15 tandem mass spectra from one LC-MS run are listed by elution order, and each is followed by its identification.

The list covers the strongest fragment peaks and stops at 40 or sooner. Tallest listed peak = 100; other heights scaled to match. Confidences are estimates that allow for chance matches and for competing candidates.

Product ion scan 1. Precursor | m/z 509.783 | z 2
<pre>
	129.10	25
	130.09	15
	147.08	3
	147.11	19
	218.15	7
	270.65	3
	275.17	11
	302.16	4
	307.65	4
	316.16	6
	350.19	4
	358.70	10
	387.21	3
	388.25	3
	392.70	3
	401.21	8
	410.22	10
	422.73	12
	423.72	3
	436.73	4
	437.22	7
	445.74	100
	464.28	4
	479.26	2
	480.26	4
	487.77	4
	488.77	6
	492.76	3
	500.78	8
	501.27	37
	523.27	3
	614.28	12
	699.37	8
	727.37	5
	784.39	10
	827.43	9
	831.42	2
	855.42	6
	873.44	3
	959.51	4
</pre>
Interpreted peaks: {"y1-H2O": 129.10, "y1-NH3": 130.09, "y1": 147.11, "y2": 218.15, "y3": 275.17, "b5-NH3^2": 307.65, "b5^2": 316.16, "y4": 388.25, "b7-NH3^2": 392.70, "b7^2": 401.21, "b8^2": 436.73, "prec-H2O^2": 500.78, "prec-NH3^2": 501.27, "b5-NH3": 614.28, "b6-NH3": 727.37, "b7-NH3": 784.39, "b8-NH3": 855.42}
Proposed sequence: RRTGC(cam)IGAK
How sure: 99%
Alternatives: nothing close
Mods: carbamidomethylation on C5
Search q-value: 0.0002
From protein: Large ribosomal subunit protein uL5 (Rpl11, Q9CXW4)

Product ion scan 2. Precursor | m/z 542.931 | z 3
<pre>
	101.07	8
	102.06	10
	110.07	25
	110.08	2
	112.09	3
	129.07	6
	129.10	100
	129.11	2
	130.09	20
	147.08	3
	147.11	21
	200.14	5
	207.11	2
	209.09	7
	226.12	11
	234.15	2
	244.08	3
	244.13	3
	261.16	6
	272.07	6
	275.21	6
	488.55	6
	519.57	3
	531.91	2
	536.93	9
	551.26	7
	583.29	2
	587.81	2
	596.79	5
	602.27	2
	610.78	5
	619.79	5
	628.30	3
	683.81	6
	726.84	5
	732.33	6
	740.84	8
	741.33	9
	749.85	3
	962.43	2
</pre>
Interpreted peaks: {"imm Q": 101.07, "a1": 102.06, "imm H": 110.07, "imm R-NH3": 112.09, "y1-H2O": 129.10, "y1-NH3": 130.09, "y1": 147.11, "y2-NH3": 244.13, "y2": 261.16, "b2-H2O": 272.07, "prec-H2O^3": 536.93, "b8^2": 551.26, "b9-H2O^2": 610.78, "b9^2": 619.79, "b10^2": 683.81, "b11-NH3^2": 732.33, "b11^2": 740.84}
Proposed sequence: EC(cam)ERLQERHQNK
How sure: 90%
Alternatives: nothing close
Mods: carbamidomethylation on C2
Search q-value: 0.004
From protein: Ankyrin repeat and SAM domain-containing protein 4B (Anks4b, Q8K3X6)

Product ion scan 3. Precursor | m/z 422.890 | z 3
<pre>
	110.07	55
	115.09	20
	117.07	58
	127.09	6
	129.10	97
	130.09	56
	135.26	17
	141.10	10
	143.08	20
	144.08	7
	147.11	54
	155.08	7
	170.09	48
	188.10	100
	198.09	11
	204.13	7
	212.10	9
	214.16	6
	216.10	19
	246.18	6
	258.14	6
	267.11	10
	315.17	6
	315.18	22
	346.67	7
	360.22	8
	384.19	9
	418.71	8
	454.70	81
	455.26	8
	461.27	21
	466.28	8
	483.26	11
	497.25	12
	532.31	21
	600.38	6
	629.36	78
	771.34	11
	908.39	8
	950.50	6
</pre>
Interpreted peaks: {"imm H": 110.07, "y1-H2O": 129.10, "y1-NH3": 130.09, "y1": 147.11, "b3^2": 198.09, "y2": 246.18, "b2": 267.11, "b7^2": 454.70, "b7": 908.39}
Proposed sequence: HEQNRQDLVK
How sure: 99%
Alternatives: nothing close
Mods: none
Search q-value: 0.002
From protein: Armadillo repeat-containing protein 6 (Armc6, Q8BNU0)

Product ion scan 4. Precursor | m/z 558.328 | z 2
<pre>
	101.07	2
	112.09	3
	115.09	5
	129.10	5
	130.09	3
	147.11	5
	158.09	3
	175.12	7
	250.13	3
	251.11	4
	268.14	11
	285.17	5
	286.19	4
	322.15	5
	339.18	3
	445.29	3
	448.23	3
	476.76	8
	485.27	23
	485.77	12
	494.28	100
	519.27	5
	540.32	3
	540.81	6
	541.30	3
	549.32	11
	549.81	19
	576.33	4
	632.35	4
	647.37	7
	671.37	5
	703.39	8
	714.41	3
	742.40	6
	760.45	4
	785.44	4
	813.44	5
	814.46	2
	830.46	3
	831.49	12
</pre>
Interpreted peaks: {"a1": 101.07, "imm R-NH3": 112.09, "y1-H2O": 129.10, "y1-NH3": 130.09, "y1": 147.11, "b2-NH3": 268.14, "b2": 285.17, "y2-NH3": 286.19, "b3-NH3": 339.18, "y4": 445.29, "b9-NH3^2": 476.76, "b9^2": 485.27, "b5": 540.32, "prec-H2O^2": 549.32, "prec-NH3^2": 549.81, "y5": 576.33, "y6": 647.37, "b6": 671.37, "a7": 714.41, "b7": 742.40, "y7": 760.45, "a8": 785.44, "b8": 813.44, "y8-NH3": 814.46, "y8": 831.49}
Proposed sequence: QRALAMAARK
How sure: 99%
Alternatives: nothing close
Mods: none
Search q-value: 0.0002
From protein: Myosin-14 (Myh14, Q6URW6)

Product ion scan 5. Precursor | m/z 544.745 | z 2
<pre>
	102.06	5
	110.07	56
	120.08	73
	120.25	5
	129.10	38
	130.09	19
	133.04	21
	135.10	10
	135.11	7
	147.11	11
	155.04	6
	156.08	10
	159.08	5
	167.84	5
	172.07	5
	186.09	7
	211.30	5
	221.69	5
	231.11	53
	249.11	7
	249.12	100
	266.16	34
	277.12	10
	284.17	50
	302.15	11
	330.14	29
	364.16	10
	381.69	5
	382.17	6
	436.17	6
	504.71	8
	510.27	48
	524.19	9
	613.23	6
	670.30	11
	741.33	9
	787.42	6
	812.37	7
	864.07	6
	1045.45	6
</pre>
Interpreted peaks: {"a1": 102.06, "imm H": 110.07, "imm F": 120.08, "y1-H2O": 129.10, "y1-NH3": 130.09, "imm C(cam)": 133.04, "y1": 147.11, "a2": 249.12, "y2-H2O": 266.16, "b2": 277.12, "y2": 284.17, "b3-H2O": 330.14, "int(PEH)": 364.16, "y4": 510.27, "int(C(cam)PEH)": 524.19, "y5": 670.30, "y6": 741.33, "y7": 812.37}
Proposed sequence: EFAAC(cam)PEHK
How sure: 99%
Alternatives: nothing close
Mods: carbamidomethylation on C5
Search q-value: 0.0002
From protein: Caspase-1 (Casp1, P29452)

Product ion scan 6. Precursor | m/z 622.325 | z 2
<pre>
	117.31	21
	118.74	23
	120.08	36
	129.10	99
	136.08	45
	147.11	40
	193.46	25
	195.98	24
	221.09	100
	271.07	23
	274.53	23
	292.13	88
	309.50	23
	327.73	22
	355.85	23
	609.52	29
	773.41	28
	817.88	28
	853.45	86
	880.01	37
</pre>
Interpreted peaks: {"imm F": 120.08, "y1-H2O": 129.10, "imm Y": 136.08, "y1": 147.11, "b2": 221.09, "b3": 292.13, "y7": 853.45}
Proposed sequence: YGAVTFSRSQK
How sure: 90%
Alternatives: nothing close
Mods: none
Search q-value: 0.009
From protein: Murinoglobulin-1 (Mug1, P28665)

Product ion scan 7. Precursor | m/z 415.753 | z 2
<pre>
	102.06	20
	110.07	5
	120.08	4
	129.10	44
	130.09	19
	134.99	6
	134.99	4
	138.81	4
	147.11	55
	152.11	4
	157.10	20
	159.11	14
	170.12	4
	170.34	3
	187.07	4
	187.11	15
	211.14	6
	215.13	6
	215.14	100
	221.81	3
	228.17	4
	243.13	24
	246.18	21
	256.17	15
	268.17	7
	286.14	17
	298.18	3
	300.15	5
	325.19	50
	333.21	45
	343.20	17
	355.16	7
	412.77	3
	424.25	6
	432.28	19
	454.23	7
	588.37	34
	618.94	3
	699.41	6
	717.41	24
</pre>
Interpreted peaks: {"imm E": 102.06, "y1-H2O": 129.10, "y1-NH3": 130.09, "y1": 147.11, "int(GV)": 157.10, "int(VS-CO)": 159.11, "int(EG)": 187.07, "int(VS)": 187.11, "a2": 215.14, "y2-H2O": 228.17, "b2": 243.13, "y2": 246.18, "int(GVV)": 256.17, "int(EGV)": 286.14, "b3": 300.15, "y3": 333.21, "int(GVVS)": 343.20, "y4": 432.28, "y6": 588.37, "y7-H2O": 699.41, "y7": 717.41}
Proposed sequence: LEGVVSVK
How sure: 99%
Alternatives: nothing close
Mods: none
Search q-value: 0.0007
From protein: ATP-binding cassette sub-family C member 3 (Abcc3, B2RX12)

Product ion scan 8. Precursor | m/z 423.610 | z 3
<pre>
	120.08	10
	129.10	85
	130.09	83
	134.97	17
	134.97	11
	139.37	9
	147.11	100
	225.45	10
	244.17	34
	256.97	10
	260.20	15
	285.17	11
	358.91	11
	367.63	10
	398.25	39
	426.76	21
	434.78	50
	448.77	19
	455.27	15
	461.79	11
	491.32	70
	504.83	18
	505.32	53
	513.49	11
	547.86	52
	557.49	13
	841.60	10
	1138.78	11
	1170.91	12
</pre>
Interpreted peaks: {"y1-H2O": 129.10, "y1-NH3": 130.09, "y1": 147.11, "y2": 260.20, "b2": 285.17, "b7^2": 398.25, "b8^2": 448.77, "b4": 455.27, "b9^2": 505.32}
Proposed sequence: QRVAIARTILK
How sure: 99%
Alternatives: nothing close
Mods: none
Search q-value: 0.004
From protein: ATP-binding cassette sub-family B member 6 (Abcb6, Q9DC29)

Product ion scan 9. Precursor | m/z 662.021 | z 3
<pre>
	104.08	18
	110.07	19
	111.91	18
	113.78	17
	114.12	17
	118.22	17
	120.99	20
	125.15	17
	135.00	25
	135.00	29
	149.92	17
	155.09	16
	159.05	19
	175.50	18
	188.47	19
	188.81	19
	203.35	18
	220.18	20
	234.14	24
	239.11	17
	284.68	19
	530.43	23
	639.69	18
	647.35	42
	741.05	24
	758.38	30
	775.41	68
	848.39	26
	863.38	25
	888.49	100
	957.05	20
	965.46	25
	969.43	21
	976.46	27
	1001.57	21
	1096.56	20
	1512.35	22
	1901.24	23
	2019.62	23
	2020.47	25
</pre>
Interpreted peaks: {"imm H": 110.07, "y5": 647.35, "y6-NH3": 758.38, "y6": 775.41, "y7": 888.49, "b9-H2O": 965.46, "y8": 1001.57, "b10": 1096.56}
Proposed sequence: ITHQESTSVLLQQSERK
How sure: 90%
Alternatives: nothing close
Mods: none
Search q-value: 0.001
From protein: Desmoglein-2 (Dsg2, O55111)

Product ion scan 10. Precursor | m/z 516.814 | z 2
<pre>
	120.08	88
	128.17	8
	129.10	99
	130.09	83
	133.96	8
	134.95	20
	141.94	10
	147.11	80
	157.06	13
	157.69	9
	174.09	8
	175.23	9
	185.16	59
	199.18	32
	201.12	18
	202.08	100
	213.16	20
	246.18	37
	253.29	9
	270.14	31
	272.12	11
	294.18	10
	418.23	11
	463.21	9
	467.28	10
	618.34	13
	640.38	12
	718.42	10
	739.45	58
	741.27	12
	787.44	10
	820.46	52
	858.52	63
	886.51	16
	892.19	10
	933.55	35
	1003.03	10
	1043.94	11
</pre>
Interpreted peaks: {"imm F": 120.08, "y1-H2O": 129.10, "y1-NH3": 130.09, "y1": 147.11, "a2": 185.16, "b2": 213.16, "y2": 294.18, "y8^2": 467.28, "b7": 739.45, "y7": 820.46, "a8": 858.52, "b8": 886.51, "y8": 933.55}
Proposed sequence: VLLREAGFK
How sure: 95%
Alternatives: nothing close
Mods: none
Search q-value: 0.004
From protein: Tight junction protein 2 (Tjp2, Q9Z0U1)

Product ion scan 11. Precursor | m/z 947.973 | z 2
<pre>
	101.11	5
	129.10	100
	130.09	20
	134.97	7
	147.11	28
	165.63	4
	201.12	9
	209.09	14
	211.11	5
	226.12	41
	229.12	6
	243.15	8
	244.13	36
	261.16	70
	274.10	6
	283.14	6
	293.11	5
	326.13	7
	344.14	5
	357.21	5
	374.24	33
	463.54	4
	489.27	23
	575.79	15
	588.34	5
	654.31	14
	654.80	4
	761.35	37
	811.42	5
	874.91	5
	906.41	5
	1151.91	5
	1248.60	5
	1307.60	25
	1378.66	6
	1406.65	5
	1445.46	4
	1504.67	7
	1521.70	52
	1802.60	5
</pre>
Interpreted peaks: {"imm K": 101.11, "y1-H2O": 129.10, "y1-NH3": 130.09, "y1": 147.11, "int(EV-CO)": 201.12, "int(EV-H2O)": 211.11, "int(EV)": 229.12, "y2-H2O": 243.15, "y2-NH3": 244.13, "y2": 261.16, "b3": 274.10, "int(YE)": 293.11, "int(EVD-H2O)": 326.13, "int(EVD)": 344.14, "y3-NH3": 357.21, "y3": 374.24, "y4": 489.27, "y5": 588.34, "b11^2": 654.31, "b13^2": 761.35, "y13^2": 811.42, "b15^2": 874.91, "b11": 1307.60, "b13-NH3": 1504.67, "b13": 1521.70}
Proposed sequence: TGDKPRMQTYEVDLNK
How sure: 90%
Alternatives: nothing close
Mods: none
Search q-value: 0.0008
From protein: Succinate dehydrogenase [ubiquinone] iron-sulfur subunit, mitochondrial (Sdhb, Q9CQA3)

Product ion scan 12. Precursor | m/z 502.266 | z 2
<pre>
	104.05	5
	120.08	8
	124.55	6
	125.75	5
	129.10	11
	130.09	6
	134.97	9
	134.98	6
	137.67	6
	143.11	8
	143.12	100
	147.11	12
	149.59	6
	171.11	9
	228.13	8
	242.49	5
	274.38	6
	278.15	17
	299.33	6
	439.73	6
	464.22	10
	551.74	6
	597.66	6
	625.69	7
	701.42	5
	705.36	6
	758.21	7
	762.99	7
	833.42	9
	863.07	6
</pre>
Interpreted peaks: {"imm M": 104.05, "y1-H2O": 129.10, "y1-NH3": 130.09, "a2": 143.12, "y1": 147.11, "b2": 171.11, "b3": 228.13, "y2": 278.15, "y4": 464.22, "y6": 705.36, "y8": 833.42}
Proposed sequence: GIGALQGEMK
How sure: 99%
Alternatives: nothing close
Mods: none
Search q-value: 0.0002

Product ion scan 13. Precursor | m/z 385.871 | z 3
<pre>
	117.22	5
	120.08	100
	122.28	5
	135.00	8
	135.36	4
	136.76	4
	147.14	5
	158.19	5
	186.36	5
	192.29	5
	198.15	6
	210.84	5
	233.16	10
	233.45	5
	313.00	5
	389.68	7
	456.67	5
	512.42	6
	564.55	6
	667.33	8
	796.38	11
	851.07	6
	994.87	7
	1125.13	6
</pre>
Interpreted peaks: {"imm F": 120.08, "a2": 233.16, "y6-H2O^2": 389.68, "y5": 667.33, "b6": 796.38}
Proposed sequence: FLVEC(cam)FRGK
How sure: 90%
Alternatives: nothing close
Mods: carbamidomethylation on C5
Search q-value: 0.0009
From protein: Guanine nucleotide-binding protein subunit alpha-13 (Gna13, P27601)

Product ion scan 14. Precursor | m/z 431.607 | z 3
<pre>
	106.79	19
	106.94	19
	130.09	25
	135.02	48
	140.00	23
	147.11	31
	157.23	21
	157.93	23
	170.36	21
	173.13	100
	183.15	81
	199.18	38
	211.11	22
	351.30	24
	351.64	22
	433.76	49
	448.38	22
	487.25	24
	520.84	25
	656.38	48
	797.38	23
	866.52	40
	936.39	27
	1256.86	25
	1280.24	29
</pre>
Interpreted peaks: {"y1-NH3": 130.09, "y1": 147.11, "a2": 199.18, "y7^2": 433.76, "y5": 656.38, "y7": 866.52}
Proposed sequence: LLSLPIQQPRK
How sure: 90%
Alternatives: nothing close
Mods: none
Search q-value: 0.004
From protein: CMP-N-acetylneuraminate-beta-galactosamide-alpha-2,3-sialyltransferase 4 (St3gal4, Q91Y74)

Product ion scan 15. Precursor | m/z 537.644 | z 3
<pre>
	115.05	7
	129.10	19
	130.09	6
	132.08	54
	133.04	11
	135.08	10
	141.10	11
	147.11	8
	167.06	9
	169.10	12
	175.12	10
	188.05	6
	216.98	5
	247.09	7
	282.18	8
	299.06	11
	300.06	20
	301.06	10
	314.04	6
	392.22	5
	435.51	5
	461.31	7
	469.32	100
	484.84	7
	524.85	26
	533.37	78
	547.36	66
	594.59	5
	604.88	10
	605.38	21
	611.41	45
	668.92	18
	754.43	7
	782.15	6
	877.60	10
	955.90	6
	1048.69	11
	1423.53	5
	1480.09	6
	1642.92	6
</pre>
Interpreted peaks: {"y1-H2O": 129.10, "y1-NH3": 130.09, "imm C(cam)": 133.04, "y1": 147.11, "a2": 247.09, "int(PAL)": 282.18, "y8^2": 484.84, "y9-NH3^2": 524.85, "y9^2": 533.37, "y11^2": 611.41, "y12^2": 668.92, "y9-NH3": 1048.69}
Proposed sequence: NC(cam)DGVPALVRLLRK
How sure: 90%
Alternatives: nothing close
Mods: carbamidomethylation on C2
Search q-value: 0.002

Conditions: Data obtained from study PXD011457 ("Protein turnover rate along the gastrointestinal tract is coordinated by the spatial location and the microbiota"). Sample from Mus musculus. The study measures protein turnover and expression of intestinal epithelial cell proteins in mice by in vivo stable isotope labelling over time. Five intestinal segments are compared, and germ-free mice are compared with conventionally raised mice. Sample details: fraction: SAX fraction pH 11. Protein digestion was performed with trypsin. Fragmentation was carried out by HCD.